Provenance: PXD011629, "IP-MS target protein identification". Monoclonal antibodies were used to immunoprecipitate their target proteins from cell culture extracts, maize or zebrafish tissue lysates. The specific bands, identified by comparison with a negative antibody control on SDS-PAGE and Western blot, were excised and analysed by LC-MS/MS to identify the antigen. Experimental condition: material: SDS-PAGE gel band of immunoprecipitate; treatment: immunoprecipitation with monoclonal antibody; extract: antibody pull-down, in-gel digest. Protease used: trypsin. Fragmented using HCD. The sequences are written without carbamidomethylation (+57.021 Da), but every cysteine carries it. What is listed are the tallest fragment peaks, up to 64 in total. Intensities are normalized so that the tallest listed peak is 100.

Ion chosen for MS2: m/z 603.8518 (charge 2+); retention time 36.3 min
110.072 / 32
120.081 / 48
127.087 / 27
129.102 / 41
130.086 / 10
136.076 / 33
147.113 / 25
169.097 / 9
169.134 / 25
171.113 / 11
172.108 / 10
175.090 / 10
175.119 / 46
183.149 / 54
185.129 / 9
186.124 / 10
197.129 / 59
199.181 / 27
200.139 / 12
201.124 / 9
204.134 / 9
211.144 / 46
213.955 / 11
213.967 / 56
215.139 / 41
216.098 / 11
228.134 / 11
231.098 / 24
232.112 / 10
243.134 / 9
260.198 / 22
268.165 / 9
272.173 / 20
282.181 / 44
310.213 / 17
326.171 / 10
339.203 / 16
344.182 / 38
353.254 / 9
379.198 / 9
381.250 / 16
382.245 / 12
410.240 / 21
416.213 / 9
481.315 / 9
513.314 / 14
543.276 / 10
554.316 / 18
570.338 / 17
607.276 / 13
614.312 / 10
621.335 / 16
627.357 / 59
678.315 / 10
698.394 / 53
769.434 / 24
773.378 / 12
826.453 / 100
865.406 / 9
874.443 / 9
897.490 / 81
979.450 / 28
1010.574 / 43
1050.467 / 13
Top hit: VPLAGVAGGPGVGR, very likely, 85%
Modified residues: none | Formula: C53H91N17O15 | Theoretical neutral mass: 1205.6881 Da | Matched intensity: 33% | Bonds covered: 6 of 13 | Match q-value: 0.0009 | Protein's organism: Danio rerio
Peak identities: {"y1": 175.12, "y9": 769.43, "y10": 826.45, "y11": 897.49, "y12": 1010.57, "y13²⁺": 554.32, "b2": 197.13, "b3": 310.21, "b4": 381.25, "a2": 169.13, "a4": 353.25, "AGV internal": 228.13, "PLA internal": 282.18, "PLAG internal": 339.20}